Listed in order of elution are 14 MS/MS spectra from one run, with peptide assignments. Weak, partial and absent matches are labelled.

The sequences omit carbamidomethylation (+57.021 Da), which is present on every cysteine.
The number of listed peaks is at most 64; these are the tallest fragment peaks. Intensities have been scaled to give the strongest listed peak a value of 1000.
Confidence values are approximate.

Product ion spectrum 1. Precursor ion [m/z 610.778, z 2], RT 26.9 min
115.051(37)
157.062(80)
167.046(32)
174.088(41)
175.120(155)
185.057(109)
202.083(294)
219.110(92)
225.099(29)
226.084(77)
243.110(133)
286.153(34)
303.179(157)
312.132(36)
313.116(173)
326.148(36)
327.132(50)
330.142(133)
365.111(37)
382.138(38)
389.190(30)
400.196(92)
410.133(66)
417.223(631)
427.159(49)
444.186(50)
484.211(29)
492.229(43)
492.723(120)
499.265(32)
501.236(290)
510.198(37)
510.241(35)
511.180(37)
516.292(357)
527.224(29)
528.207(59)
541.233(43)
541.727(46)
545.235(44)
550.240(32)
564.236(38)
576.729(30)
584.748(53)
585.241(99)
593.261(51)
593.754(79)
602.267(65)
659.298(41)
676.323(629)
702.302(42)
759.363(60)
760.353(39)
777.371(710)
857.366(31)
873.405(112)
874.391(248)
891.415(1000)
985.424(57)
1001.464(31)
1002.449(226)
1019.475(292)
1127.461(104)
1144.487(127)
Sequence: SNQNTCVNQR
Confidence in the match: 99%
Lower-ranked matches: none close
Formula: C45H77N19O19S
Matched intensity: 79%
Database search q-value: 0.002
Species: Rhizobium etli
Residues whose order the peaks leave open: S1-N2
Annotated peaks:
174.088: a2
175.120: y1
185.057: b2-NH3
202.083: b2
243.110: int. NQ
286.153: y2-NH3
303.179: y2
312.132: b3-H2O
313.116: b3-NH3
330.142: b3
389.190: y6++
400.196: y3-NH3
417.223: y3
427.159: b4-NH3
444.186: b4
499.265: y4-NH3
501.236: y8-H2O++
510.241: y8++
516.292: y4
527.224: b5-H2O
528.207: b5-NH3
545.235: b5
602.267: precursor-NH3++
659.298: y5-NH3
676.323: y5
759.363: y6-H2O
777.371: y6
873.405: y7-H2O
874.391: y7-NH3
891.415: y7
1001.464: y8-H2O
1002.449: y8-NH3
1019.475: y8

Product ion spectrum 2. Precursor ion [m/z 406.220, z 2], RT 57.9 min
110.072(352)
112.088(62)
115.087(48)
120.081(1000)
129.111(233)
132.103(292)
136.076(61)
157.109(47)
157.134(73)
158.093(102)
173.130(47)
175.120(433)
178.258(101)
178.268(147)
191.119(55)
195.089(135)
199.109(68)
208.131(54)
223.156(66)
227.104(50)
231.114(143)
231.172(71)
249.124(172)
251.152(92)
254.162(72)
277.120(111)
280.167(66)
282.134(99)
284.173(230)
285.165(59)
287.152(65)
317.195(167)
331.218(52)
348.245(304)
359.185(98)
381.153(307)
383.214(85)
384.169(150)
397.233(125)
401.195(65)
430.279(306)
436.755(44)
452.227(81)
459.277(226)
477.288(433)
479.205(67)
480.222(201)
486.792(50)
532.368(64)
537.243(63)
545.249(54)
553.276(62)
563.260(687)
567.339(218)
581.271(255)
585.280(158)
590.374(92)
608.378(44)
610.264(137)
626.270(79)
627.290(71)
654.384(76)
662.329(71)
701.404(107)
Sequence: HGGEVTVL
Confidence in the match: 98%
Lower-ranked matches: none close
Formula: C35H58N10O12
Matched intensity: 27%
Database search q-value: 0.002
Species: Rhizobium etli
Residues whose order the peaks leave open: H1-G2, G3-E4
Annotated peaks:
110.072: H immonium
132.103: y1
195.089: b2
231.172: y2
282.134: b6-H2O++
381.153: b4
452.227: a5
480.222: b5
553.276: a6
563.260: b6-H2O
581.271: b6
662.329: b7-H2O

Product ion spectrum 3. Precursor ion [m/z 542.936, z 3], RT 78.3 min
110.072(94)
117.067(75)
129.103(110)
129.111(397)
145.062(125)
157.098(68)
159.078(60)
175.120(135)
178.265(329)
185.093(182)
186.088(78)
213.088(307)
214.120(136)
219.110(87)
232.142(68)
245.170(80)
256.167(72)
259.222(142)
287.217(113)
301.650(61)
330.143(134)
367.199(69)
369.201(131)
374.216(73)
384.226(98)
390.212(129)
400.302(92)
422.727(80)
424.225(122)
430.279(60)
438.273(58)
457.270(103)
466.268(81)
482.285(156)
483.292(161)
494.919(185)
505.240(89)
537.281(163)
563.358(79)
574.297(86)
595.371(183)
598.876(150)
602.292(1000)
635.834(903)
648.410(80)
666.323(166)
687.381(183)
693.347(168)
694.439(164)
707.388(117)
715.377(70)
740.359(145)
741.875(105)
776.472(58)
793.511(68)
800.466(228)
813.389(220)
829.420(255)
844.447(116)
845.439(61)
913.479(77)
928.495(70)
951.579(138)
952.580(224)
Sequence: GSPDPQ(+0.98)SLHYNAALR
Confidence in the match: 95%
Lower-ranked matches: none close
Formula: C70H107N21O24
Matched intensity: 24%
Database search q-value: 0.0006
Residues whose order the peaks leave open: G1-S2, P5-L8, Y10-N11, A12-L14
Annotated peaks:
110.072: H immonium
117.067: a2
145.062: b2
175.120: y1
214.120: a3
256.167: int. AAL
422.727: y7++
430.279: y4
494.919: y13+++
635.834: y11++
693.347: y12++
707.388: y6
741.875: y13++
844.447: y7

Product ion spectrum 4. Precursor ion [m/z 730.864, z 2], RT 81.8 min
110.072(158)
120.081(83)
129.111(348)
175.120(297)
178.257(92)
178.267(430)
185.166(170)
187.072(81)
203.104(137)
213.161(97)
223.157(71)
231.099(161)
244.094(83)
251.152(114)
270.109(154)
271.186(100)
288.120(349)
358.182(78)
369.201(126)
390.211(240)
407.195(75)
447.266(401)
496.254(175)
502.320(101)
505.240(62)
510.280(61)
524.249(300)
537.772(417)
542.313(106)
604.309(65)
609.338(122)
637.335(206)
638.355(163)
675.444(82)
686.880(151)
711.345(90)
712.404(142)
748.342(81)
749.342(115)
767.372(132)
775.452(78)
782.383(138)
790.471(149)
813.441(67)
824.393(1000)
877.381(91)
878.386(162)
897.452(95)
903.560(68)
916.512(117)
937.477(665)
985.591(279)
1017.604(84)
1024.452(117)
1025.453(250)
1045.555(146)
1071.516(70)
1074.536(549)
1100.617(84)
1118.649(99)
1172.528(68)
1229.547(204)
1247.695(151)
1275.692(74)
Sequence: GETVHLGYVDQSR
Confidence in the match: 99%
Lower-ranked matches: none close
Formula: C62H97N19O22
Matched intensity: 50%
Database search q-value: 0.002
Species: Rhizobium etli
Residues whose order the peaks leave open: G1-E2, Q11-S12
Annotated peaks:
110.072: H immonium
175.120: y1
187.072: b2
203.104: int. ET-CO
223.157: int. HL-CO
231.099: int. ET
244.094: int. DQ
251.152: int. HL
270.109: b3-H2O
288.120: b3
390.211: y3
496.254: a5
505.240: y4
524.249: b5
537.772: y9++
604.309: y5
609.338: a6
637.335: b6
767.372: y6
824.393: y7
937.477: y8
1071.516: b10
1074.536: y9

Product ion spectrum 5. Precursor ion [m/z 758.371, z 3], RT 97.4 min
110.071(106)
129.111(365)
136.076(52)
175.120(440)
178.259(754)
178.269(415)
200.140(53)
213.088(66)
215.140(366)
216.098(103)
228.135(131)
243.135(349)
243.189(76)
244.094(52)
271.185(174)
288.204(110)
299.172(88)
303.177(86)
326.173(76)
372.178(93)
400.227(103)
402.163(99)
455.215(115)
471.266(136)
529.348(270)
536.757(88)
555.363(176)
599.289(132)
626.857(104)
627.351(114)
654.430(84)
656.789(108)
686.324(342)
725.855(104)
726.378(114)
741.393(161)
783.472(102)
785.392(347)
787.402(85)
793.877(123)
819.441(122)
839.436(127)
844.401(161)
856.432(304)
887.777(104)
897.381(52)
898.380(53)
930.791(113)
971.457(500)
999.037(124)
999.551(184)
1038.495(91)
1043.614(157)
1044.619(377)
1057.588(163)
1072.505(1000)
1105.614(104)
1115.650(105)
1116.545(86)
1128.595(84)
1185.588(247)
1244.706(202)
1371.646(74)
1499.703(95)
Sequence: LEETLTSGADAITN(+0.98)AVSGTHER
Confidence in the match: 99%
Lower-ranked matches: none close
Formula: C93H153N27O39
Matched intensity: 44%
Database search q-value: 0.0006
Species: Rhizobium etli
Residues whose order the peaks leave open: L1-E2, T4-L5, G8-A9, D10-A11, G18-E21
Annotated peaks:
110.071: H immonium
175.120: y1
215.140: a2
216.098: int. SGA
243.135: b2
244.094: int. GAD
372.178: b3
455.215: b4-H2O
536.757: y10++
599.289: y5
686.324: y6
785.392: y7
793.877: y16++
844.401: y17++
856.432: y8
971.457: y9
1072.505: y10
1185.588: y11
1371.646: y13
1499.703: y15

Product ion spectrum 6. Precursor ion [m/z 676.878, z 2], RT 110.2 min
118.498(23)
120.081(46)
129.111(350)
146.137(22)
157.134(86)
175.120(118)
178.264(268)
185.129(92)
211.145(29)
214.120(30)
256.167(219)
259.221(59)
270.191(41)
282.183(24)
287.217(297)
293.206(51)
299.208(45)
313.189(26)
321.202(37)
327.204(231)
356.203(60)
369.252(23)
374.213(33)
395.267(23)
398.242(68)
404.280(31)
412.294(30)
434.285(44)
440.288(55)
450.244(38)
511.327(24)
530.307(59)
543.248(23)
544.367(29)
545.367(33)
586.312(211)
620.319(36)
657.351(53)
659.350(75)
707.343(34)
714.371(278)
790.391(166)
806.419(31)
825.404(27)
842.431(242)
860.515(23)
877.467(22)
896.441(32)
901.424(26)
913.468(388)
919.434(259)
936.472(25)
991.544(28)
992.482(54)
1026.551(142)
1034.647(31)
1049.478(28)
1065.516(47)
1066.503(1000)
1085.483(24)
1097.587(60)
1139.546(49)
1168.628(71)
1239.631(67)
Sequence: AIAALAQGAPQWR
Confidence in the match: 99%
Lower-ranked matches: none close
Formula: C61H97N19O16
Matched intensity: 40%
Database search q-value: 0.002
Species: Rhizobium etli
Residues whose order the peaks leave open: A1-I2, P10-W12
Annotated peaks:
157.134: a2
175.120: y1
185.129: b2
256.167: b3
299.208: a4
313.189: int. LAQ
327.204: b4
369.252: int. IAAL
412.294: a5
440.288: b5
511.327: b6
586.312: y4
657.351: y5
714.371: y6
825.404: y7-NH3
842.431: y7
896.441: y8-NH3
913.468: y8
1026.551: y9
1097.587: y10
1168.628: y11

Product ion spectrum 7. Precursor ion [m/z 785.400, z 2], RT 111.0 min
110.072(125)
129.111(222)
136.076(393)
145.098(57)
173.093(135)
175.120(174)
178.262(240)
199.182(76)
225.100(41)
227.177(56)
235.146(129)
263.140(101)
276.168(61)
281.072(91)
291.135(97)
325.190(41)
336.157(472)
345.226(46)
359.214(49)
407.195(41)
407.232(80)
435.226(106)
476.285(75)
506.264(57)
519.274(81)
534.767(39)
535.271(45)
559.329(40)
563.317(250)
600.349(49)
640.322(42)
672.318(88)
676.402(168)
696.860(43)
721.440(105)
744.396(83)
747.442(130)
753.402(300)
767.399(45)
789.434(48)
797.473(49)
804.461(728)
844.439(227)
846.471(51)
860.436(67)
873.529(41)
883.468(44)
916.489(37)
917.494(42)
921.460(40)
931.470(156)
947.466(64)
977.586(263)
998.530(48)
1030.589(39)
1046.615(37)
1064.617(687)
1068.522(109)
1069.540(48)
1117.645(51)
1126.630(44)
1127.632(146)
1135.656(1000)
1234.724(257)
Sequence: ILSGMHSPLDVMGGR
Confidence in the match: 70%
Lower-ranked matches: ILAGM(+15.99)HSPLDVMGGR - 10%; something else - 20%
More than one peptide fits the precursor and some of the fragments.
Annotated peaks (best match):
110.072: H immonium
175.120: y1
199.182: a2
227.177: b2
519.274: y5
534.767: y10++
535.271: y10++ isotope
672.318: y13++
844.439: y8
931.470: y9
1068.522: y10

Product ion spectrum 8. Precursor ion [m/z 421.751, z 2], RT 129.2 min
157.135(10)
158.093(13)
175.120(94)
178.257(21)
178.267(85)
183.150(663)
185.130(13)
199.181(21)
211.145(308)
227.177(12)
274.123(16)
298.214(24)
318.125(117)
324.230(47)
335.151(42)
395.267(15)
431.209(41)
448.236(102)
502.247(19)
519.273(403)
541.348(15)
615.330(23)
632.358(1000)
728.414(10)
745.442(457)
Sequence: PLLAICR
Confidence in the match: 99%
Lower-ranked matches: none close
Formula: C37H67N11O9S
Matched intensity: 97%
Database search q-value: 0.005
Species: Rhizobium etli
Residues whose order the peaks leave open: none
Annotated peaks:
157.135: int. LA-CO
158.093: y1-NH3
175.120: y1
183.150: a2
185.130: int. LA
199.181: int. LL-CO
211.145: b2
227.177: int. LL
274.123: int. IC
298.214: int. LLA
318.125: y2-NH3
324.230: b3
335.151: y2
395.267: b4
431.209: y3-NH3
448.236: y3
502.247: y4-NH3
519.273: y4
615.330: y5-NH3
632.358: y5
728.414: y6-NH3
745.442: y6

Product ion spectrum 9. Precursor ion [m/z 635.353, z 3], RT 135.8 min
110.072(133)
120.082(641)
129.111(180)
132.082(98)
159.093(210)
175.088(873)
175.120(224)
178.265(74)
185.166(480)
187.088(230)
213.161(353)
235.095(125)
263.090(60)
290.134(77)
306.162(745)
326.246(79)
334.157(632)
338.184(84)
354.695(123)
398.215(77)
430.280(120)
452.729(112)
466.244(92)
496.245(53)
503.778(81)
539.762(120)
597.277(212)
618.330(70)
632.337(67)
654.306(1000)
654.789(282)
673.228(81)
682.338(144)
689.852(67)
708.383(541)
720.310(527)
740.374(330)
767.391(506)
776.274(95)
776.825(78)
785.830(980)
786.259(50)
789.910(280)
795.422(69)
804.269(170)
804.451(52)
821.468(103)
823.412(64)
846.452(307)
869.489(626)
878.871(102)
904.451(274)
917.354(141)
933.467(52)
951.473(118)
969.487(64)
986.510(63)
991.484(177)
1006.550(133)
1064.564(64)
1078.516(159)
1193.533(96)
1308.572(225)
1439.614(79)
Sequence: LVIVTDAWHPQVN(+0.98)GVVR
Confidence in the match: 85%
Lower-ranked matches: LVIVTDAWHPQ(+0.98)VNGVVR - 10%
These differ only in where the modification sits.
Formula: C87H138N24O24
Matched intensity: 24%
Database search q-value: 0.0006
Species: Rhizobium etli
Residues whose order the peaks leave open: L1-V2, A7-W8, P10-N13, G14-V16
Annotated peaks (best match):
110.072: H immonium
159.093: W immonium
175.120: y1
185.166: a2
213.161: b2
326.246: b3
430.280: y4
503.778: y9++
632.337: y11++
689.852: y12++
740.374: y13++
789.910: y14++
846.452: y15++
869.489: y8
1006.550: y9

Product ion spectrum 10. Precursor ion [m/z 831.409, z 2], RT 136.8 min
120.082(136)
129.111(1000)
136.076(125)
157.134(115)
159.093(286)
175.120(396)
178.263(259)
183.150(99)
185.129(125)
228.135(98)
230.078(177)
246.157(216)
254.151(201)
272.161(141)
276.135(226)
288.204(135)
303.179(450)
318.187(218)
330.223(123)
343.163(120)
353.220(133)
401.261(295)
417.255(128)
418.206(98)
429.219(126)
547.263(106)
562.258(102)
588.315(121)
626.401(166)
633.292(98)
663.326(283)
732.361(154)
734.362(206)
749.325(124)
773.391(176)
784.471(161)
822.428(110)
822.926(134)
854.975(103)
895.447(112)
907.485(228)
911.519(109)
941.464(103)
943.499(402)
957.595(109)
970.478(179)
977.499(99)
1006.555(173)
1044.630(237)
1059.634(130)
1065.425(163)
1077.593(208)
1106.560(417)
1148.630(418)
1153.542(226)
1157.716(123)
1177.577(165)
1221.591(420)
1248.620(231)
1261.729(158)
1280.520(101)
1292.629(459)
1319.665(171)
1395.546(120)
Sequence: unidentified

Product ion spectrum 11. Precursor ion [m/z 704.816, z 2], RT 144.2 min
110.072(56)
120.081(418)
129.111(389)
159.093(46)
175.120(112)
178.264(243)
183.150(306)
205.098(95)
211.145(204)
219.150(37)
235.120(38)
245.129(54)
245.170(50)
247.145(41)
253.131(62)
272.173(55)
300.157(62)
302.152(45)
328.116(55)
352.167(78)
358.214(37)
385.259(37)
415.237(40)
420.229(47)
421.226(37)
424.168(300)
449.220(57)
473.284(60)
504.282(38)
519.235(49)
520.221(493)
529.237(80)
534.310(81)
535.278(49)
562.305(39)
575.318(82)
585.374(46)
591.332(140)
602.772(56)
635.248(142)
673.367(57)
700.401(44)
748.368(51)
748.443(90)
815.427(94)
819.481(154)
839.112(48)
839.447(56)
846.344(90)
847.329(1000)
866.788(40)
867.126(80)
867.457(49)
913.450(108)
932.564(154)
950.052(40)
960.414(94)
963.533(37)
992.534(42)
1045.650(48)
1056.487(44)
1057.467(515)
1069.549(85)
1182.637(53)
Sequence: unassigned

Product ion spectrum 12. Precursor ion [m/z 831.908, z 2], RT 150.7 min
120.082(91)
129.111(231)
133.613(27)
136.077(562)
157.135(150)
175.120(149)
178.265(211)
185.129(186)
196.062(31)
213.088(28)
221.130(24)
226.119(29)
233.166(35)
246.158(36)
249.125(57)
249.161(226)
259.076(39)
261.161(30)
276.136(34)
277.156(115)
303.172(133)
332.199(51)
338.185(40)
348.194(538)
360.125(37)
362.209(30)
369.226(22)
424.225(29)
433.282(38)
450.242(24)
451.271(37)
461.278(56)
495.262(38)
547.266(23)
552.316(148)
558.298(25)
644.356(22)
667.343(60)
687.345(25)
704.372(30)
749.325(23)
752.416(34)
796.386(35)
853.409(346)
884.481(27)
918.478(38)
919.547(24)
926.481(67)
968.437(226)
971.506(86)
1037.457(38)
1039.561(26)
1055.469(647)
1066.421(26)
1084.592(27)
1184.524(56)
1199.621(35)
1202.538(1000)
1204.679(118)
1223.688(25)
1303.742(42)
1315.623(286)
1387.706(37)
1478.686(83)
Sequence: ALYIFSN(+0.98)GEDTLYR
Confidence in the match: 99%
Lower-ranked matches: none close
Formula: C76H111N17O25
Matched intensity: 74%
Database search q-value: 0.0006
Species: Rhizobium etli
Residues whose order the peaks leave open: A1-L2
Annotated peaks:
120.082: F immonium
136.077: Y immonium
157.135: a2
175.120: y1
185.129: b2
233.166: int. IF-CO
249.161: int. LY-CO
261.161: int. IF
277.156: int. LY
338.185: y2
348.194: b3
424.225: int. YIF
433.282: a4
451.271: y3
461.278: b4
552.316: y4
667.343: y5
796.386: y6
853.409: y7
968.437: y8
1037.457: y9-H2O
1055.469: y9
1184.524: y10-H2O
1202.538: y10
1315.623: y11
1478.686: y12

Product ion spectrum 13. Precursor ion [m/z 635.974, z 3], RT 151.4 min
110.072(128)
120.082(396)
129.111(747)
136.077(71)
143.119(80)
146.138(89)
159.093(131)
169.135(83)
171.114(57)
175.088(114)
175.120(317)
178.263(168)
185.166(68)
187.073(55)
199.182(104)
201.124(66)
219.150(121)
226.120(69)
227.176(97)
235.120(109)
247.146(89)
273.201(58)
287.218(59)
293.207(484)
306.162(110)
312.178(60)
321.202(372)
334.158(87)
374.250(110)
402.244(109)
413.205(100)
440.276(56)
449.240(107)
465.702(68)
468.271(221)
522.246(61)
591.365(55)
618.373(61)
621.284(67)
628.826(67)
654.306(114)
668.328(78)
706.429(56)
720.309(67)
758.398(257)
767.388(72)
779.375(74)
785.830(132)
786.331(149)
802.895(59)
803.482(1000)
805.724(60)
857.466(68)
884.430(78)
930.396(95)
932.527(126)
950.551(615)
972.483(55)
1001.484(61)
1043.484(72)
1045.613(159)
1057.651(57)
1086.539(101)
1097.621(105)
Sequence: EGEFWAVNDVGFELHR as its M+1 isotope
Confidence in the match: 90%
Lower-ranked matches: none close
Formula: C87H121N23O26
Matched intensity: 18%
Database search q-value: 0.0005
Species: Rhizobium etli
Residues whose order the peaks leave open: E1-G2, E3-W5, N8-D9, G11-L14
Annotated peaks:
110.072: H immonium
120.082: F immonium
159.093: W immonium
175.120: y1
187.073: b2
312.178: y2
628.826: y11++
720.309: b6
758.398: y6
857.466: y7
1086.539: y9

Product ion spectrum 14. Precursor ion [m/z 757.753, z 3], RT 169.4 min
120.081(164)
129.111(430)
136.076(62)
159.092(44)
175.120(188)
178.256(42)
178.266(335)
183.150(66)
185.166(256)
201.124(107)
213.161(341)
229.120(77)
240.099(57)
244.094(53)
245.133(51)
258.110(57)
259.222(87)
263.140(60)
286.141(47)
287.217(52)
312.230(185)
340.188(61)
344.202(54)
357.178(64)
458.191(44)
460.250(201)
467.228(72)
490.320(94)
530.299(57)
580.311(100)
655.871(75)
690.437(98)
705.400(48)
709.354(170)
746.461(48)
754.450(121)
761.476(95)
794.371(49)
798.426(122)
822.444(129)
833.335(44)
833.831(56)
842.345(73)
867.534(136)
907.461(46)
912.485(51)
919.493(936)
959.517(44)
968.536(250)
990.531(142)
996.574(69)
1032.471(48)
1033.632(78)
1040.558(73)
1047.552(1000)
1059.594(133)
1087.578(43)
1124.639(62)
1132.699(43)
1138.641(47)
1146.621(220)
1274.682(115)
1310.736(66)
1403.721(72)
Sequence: IVVLSAGNIEQVGAPLELYER as its M+1 isotope
Confidence in the match: 90%
Lower-ranked matches: none close
Formula: C102H168N26O32
Matched intensity: 59%
Residues whose order the peaks leave open: I1-V2, L4-N8, Y19-E20
Annotated peaks:
136.076: Y immonium
175.120: y1
185.166: a2
201.124: int. LS
213.161: b2
240.099: int. EQ-H2O
258.110: int. EQ
312.230: b3
340.188: int. PLE
357.178: int. NIE
460.250: y7++
467.228: y3
580.311: y4
709.354: y5
754.450: b8
822.444: y6
867.534: b9
919.493: y7
990.531: y8
996.574: b10
1047.552: y9
1124.639: b11
1146.621: y10
1274.682: y11
1403.721: y12

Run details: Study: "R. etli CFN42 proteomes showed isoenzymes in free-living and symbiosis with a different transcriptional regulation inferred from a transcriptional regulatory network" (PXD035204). The sample analysed here came from Rhizobium etli CFN 42. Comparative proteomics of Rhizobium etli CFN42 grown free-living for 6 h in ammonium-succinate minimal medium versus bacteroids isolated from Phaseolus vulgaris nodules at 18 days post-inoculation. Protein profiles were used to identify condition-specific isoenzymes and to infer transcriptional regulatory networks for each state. Conditions of this sample: strain: CFN42; material: bacteroids from root nodules; setting: symbiosis with Phaseolus vulgaris; time: 18 days post-inoculation. Cleavage enzyme: trypsin. Mass spectrometer: LTQ. Fragmentation method: HCD.